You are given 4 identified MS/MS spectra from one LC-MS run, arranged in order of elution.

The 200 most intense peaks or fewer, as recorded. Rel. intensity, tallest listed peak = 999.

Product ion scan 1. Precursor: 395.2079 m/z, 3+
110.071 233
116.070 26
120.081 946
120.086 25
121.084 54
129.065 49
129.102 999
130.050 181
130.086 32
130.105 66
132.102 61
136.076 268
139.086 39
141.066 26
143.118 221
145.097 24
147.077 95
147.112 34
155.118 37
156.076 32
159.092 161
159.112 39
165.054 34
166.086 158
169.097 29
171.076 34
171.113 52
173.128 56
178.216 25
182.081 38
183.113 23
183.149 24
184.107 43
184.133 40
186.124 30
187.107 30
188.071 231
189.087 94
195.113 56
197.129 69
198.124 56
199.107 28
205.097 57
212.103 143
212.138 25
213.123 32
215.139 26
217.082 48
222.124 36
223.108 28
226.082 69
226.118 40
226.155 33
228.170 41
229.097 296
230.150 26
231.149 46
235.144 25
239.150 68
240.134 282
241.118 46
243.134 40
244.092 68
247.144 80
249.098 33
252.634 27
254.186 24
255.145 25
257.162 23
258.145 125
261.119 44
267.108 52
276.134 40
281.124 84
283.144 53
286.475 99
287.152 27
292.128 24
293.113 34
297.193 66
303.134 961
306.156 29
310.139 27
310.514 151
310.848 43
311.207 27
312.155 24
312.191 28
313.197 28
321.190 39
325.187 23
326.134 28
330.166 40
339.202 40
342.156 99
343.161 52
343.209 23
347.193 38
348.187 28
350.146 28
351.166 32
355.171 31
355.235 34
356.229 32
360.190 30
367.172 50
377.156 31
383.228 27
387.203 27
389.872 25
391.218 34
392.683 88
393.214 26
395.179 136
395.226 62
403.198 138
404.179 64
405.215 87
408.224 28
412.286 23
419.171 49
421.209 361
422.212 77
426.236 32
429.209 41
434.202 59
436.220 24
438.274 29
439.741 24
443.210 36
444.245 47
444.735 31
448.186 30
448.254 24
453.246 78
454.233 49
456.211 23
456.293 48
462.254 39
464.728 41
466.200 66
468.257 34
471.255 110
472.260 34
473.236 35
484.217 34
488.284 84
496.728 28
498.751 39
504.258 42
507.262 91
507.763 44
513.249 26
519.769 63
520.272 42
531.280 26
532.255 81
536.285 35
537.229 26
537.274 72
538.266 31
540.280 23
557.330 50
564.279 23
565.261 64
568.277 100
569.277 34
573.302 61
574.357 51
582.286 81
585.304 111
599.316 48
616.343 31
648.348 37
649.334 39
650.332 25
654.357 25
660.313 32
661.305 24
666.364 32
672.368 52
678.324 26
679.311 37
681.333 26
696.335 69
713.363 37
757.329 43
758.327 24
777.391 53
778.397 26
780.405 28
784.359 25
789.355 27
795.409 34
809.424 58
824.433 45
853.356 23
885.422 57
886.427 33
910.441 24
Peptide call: KEYFQKVNQ 99%
Molecular formula: C54H82N14O16 | Mass error: -1.2 ppm | Backbone bonds with an ion: 7 of 8 | Source protein: Thioredoxin-dependent peroxide reductase, mitochondrial (PRDX3, P30048)
Assigned peaks:
120.081,immonium F
121.084,immonium F M+1
129.065,y1-H2O
130.050,y1-NH3
136.076,immonium Y
147.077,y1
230.150,a2
240.134,b2-H2O
241.118,b2-NH3
244.092,y2-NH3
258.145,b2
261.119,y2
356.229,int. QKV
360.190,y3
393.214,a3
403.198,b3-H2O
404.179,b3-NH3
421.209,b3
422.212,b3 M+1
453.246,b7-H2O(2+)
462.254,b7(2+)
471.255,y4-NH3
472.260,y4-NH3 M+1
488.284,y4
540.280,a4
568.277,b4
569.277,b4 M+1
599.316,y5-NH3
616.343,y5
678.324,b5-H2O
679.311,b5-NH3
696.335,b5
824.433,b6

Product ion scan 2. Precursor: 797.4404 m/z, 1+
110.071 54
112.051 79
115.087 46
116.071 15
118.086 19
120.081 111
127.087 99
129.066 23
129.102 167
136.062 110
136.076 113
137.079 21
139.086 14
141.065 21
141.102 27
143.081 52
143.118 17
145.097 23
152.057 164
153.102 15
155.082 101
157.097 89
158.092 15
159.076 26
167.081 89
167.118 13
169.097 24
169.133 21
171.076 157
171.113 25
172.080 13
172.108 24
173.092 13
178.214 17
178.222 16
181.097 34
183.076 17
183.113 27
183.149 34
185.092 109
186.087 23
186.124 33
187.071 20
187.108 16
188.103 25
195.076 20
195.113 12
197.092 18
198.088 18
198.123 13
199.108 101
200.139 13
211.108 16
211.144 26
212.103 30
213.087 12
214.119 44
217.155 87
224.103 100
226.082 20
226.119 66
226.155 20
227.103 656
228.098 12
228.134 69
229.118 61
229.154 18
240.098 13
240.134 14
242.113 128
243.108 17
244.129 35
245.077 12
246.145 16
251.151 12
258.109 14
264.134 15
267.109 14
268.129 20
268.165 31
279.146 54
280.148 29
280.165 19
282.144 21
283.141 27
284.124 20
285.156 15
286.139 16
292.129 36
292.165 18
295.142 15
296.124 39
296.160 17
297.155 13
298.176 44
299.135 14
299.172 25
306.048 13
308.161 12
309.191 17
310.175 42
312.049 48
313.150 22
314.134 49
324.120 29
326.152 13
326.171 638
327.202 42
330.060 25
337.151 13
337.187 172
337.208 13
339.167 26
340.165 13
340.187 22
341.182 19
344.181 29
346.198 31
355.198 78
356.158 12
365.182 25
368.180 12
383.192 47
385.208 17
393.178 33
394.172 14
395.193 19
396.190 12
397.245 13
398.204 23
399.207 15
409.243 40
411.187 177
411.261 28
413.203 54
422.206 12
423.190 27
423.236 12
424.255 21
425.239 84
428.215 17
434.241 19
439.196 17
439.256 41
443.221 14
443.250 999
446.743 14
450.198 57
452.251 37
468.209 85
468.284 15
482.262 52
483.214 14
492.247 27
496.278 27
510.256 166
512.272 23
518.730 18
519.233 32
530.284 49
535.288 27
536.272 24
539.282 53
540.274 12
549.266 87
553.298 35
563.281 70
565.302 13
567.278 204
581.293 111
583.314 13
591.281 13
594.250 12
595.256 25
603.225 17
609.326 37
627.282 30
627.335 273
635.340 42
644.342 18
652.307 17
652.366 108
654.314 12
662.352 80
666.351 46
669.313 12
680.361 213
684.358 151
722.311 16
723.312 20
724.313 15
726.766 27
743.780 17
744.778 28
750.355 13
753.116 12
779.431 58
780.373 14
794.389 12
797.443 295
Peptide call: IGPSPEVV 99%
Molecular formula: C36H60N8O12 | Mass error: +0.1 ppm | Backbone bonds with an ion: 7 of 7 | Source protein: Pyruvate carboxylase, mitochondrial (PC, P11498)
Assigned peaks:
118.086,y1
143.118,a2
171.113,b2
217.155,y2
224.103,int. GPS-H2O
242.113,int. GPS
264.134,int. PSP-H2O
268.165,b3
282.144,int. PSP
296.124,int. SPE-H2O
308.161,int. PEV-H2O
314.134,int. SPE
326.171,int. PEV
327.202,a4
337.187,b4-H2O
339.167,int. GPSP
346.198,y3
355.198,b4
411.187,int. PSPE
413.203,int. SPEV
424.255,a5
425.239,y4-H2O
434.241,b5-H2O
443.250,y4
452.251,b5
510.256,int. PSPEV
512.272,y5-H2O
530.284,y5
553.298,a6
563.281,b6-H2O
581.293,b6
609.326,y6-H2O
627.335,y6
652.366,a7
662.352,b7-H2O
666.351,y7-H2O
680.361,b7
684.358,y7
779.431,precursor-H2O
797.443,precursor

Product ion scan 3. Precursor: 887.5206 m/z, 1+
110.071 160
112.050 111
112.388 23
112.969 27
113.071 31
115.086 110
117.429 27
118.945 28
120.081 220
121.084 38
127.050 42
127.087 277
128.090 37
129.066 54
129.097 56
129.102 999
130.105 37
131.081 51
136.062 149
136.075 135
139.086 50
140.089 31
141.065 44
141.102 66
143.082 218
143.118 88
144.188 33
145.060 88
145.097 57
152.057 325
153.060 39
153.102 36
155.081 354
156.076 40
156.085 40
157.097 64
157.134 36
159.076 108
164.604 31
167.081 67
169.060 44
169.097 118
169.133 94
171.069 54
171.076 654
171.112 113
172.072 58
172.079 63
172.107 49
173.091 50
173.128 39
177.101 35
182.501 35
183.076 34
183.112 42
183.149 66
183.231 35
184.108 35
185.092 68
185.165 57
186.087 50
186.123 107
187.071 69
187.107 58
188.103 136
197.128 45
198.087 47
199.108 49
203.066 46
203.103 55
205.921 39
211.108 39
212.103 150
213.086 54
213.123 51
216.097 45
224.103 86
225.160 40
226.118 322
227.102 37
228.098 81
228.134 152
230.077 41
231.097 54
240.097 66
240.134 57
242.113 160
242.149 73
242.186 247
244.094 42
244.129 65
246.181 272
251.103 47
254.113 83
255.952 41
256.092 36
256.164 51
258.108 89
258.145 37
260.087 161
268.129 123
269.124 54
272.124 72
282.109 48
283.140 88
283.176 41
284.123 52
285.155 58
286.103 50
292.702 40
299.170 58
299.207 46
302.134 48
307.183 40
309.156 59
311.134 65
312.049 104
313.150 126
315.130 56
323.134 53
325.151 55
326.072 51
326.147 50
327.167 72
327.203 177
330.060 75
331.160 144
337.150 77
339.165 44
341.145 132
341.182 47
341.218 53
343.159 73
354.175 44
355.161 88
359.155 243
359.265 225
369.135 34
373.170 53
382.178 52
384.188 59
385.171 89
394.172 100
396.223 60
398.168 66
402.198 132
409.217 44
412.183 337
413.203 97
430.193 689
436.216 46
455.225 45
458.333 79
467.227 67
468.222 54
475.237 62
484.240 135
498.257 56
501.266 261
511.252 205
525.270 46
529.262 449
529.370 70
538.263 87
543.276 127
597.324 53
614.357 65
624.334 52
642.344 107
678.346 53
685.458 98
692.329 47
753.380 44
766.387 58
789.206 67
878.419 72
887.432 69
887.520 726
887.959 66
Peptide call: SDGVAVLKV 99%
Molecular formula: C39H70N10O13 | Mass error: +1.1 ppm | Backbone bonds with an ion: 6 of 8 | Source protein: 60 kDa heat shock protein, mitochondrial (HSPD1, P10809)
Assigned peaks:
203.066,b2
228.134,int. GVA
246.181,y2
260.087,b3
272.124,int. DGV
327.203,int. GVAV
331.160,a4
341.145,b4-H2O
343.159,int. DGVA
359.155,b4
359.265,y3
402.198,a5
412.183,b5-H2O
430.193,b5
458.333,y4
501.266,a6
511.252,b6-H2O
529.262,b6
529.370,y5
624.334,b7-H2O
642.344,b7
685.458,y7
887.520,precursor

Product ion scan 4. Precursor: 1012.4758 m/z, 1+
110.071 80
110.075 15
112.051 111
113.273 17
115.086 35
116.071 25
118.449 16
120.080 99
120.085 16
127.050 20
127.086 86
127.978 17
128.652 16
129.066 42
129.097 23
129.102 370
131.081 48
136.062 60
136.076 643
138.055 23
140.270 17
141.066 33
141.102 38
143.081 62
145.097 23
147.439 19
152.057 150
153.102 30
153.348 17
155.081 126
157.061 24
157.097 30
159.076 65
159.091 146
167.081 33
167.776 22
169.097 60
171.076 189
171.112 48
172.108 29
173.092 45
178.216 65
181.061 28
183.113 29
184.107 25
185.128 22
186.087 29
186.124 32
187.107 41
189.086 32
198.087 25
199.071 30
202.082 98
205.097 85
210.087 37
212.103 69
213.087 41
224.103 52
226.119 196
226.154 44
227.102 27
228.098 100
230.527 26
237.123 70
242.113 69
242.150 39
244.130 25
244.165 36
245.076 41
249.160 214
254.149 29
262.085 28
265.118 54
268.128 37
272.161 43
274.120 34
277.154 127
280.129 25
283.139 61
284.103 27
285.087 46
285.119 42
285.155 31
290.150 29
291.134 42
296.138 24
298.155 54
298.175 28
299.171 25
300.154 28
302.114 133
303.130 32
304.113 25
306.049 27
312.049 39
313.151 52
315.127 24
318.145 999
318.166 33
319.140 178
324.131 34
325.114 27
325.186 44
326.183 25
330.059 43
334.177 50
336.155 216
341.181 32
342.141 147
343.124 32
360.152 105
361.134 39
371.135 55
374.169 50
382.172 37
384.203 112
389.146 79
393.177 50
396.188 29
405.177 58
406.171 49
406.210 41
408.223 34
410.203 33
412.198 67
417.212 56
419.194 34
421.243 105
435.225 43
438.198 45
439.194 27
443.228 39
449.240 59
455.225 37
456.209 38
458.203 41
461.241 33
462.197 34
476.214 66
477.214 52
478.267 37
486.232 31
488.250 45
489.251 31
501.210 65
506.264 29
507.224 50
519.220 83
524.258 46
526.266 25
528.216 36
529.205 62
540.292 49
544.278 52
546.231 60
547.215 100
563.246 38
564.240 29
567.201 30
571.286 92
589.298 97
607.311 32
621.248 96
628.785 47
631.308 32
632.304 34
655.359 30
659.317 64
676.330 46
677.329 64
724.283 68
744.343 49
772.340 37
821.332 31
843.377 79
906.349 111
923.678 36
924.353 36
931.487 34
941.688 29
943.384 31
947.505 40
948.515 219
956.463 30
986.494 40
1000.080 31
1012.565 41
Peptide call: ATYIGTSNW 99%
Molecular formula: C46H65N11O15 | Mass error: +2.3 ppm | Backbone bonds with an ion: 7 of 8 | Source protein: 5'-3' exonuclease PLD3 (PLD3, Q8IV08)
Assigned peaks:
136.076,immonium Y
145.097,a2
159.091,immonium W
173.092,b2
205.097,y1
254.149,int. IGT-H2O
272.161,int. IGT
285.119,int. TSN-H2O
303.130,int. TSN
319.140,y2
334.177,int. YIG
336.155,b3
360.152,int. GTSN
406.171,y3
421.243,a4
435.225,int. TYIG
449.240,b4
478.267,a5
488.250,b5-H2O
489.251,b5-H2O M+1
506.264,b5
507.224,y4
546.231,y5-H2O
547.215,y5-NH3
564.240,y5
589.298,b6-H2O
607.311,b6
659.317,y6-H2O
676.330,b7-H2O
677.329,y6

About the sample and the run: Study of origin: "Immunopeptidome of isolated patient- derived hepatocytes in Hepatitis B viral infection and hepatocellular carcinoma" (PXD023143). The sample under study is from Homo sapiens. Conditions of this sample: extract: HLA-I bound peptides (immunoprecipitation). Peptides analyzed as is, no protease digest. Recorded with HCD fragmentation (instrument: Orbitrap Fusion Lumos).